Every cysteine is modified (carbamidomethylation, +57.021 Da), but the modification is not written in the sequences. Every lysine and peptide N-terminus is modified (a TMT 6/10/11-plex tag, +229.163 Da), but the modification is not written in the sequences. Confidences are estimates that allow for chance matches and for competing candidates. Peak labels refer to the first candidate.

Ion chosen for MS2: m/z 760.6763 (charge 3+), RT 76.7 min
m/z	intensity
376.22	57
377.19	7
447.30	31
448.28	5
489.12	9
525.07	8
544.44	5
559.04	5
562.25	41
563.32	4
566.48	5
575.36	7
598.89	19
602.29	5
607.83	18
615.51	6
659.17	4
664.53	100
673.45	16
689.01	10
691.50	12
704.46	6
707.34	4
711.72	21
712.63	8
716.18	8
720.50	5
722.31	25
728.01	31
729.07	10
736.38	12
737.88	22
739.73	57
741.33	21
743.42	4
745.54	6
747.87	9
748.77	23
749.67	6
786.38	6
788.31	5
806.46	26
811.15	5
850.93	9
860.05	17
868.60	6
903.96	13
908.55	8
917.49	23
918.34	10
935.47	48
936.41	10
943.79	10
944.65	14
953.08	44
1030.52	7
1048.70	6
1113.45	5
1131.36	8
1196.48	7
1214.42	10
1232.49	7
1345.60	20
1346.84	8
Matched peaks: 376.22 = y1 | 447.30 = y2 | 562.25 = y3 | 691.50 = y4 | 806.46 = y5 | 935.47 = y6 | 525.07 = y7²⁺ | 575.36 = y8²⁺ | 1131.36 = b8 | 1232.49 = b9 | 1345.60 = b10 | 737.88 = b11²⁺ | 860.05 = b13²⁺ | 953.08 = b15²⁺ | 788.31 = y5-H2O | 1113.45 = b8-H2O | 607.83 = b9-H2O²⁺ | 664.53 = b10-H2O²⁺ | 689.01 = b11-H3PO4²⁺ | 786.38 = b12-H2O²⁺ | 811.15 = b13-H3PO4²⁺ | 850.93 = b13-H2O²⁺ | 868.60 = b14-H3PO4²⁺ | 908.55 = b14-H2O²⁺ | 903.96 = b15-H3PO4²⁺ | 943.79 = b15-H2O²⁺ | 673.45 = b10²⁺ or y4-H2O | 917.49 = b14²⁺ or y6-H2O | 728.01 = p-H3PO4³⁺ | 377.19 = y1 isotope | 448.28 = y2 isotope | 563.32 = y3 isotope | 936.41 = y6 isotope
Best match: ES(+79.97)SDSTNTTIEDEDAK
Chance of being right: 85%
Lower-ranked matches: ESS(+79.97)DSTNTTIEDEDAK (prob. 5%); ESSDS(+79.97)TNTTIEDEDAK (prob. 5%)
Mods: phosphorylation on S2
Formula: C83[13C]8H149N20[15N]2O43P
Calculated monoisotopic mass: 2279.0096 Da
Error: -1.1 ppm
Bond coverage: 8 of 15
From protein: Calcium/calmodulin-dependent protein kinase type II subunit beta (Camk2b, P28652)
Location: 393-408
Protein's organism: Mus musculus

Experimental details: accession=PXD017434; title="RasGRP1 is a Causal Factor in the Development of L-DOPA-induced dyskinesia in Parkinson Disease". Derived from Mus musculus. Experimental condition: material: striatum; treatment: L-DOPA; extract: phosphopeptide enrichment (Fe-NTA). The sample was digested using trypsin. These are CID spectra acquired on Orbitrap Fusion. Low-resolution MS/MS; allow 0.5 m/z on fragment masses.